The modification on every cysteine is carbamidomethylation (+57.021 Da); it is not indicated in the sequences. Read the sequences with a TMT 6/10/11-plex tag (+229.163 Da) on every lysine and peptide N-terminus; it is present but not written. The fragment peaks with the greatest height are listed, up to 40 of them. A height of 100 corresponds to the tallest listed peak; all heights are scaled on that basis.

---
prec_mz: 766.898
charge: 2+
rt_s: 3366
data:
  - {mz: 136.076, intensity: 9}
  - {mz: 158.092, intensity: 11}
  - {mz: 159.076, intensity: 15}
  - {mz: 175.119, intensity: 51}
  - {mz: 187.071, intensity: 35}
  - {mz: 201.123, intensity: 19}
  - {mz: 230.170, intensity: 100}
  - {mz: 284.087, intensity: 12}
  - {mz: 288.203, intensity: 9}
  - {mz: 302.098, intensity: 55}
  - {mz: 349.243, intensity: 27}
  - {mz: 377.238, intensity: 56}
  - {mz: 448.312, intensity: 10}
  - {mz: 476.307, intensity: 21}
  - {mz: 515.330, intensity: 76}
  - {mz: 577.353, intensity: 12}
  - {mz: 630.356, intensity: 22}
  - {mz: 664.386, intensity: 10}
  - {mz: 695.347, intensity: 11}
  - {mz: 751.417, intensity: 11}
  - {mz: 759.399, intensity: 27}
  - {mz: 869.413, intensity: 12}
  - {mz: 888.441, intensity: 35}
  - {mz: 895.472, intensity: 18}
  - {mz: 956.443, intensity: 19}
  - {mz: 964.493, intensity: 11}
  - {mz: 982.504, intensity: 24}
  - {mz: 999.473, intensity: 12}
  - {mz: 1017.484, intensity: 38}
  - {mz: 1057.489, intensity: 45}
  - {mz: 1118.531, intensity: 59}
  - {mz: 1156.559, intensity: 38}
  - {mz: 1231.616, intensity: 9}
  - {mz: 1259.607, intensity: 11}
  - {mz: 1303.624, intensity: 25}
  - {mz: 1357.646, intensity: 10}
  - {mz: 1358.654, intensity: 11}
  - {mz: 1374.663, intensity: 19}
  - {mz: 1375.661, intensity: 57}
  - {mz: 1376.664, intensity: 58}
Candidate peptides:
* FVTSSSGSYGGVR [confident, 99%]
Calculated monoisotopic mass: 1531.7834 Da; Share of listed intensity explained: 47%; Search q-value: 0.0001; Precursor neutral mass: 1531.781 Da
Labelled peaks: 230.170 whole tag, 377.238 b1, 175.119 y1, 1057.489 y11, 1156.559 y12, 349.243 a1, 982.504 b8, 476.307 b2, 956.443 y10, 895.472 b7, 869.413 y9, 577.353 b3, 751.417 b5, 1259.607 b11, 695.347 y7, 158.092 y1-NH3, 964.493 b8-H2O, 448.312 a2, 664.386 b4, 1231.616 a11, 136.076 Imm-Y

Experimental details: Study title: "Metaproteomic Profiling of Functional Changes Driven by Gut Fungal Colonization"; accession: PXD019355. The sample derives from Mus musculus. Gnotobiotic mice were colonized with a bacterial consortium, a fungal consortium, both, or kept germ-free to study how gut fungi change the host proteome. Jejunal tissue was analysed with TMT 6-plex labelling, with several samples mixed in each run. Experimental condition: material: jejunal tissue. Protease used: trypsin. Precursors were fragmented using HCD; instrument: Orbitrap Fusion Lumos.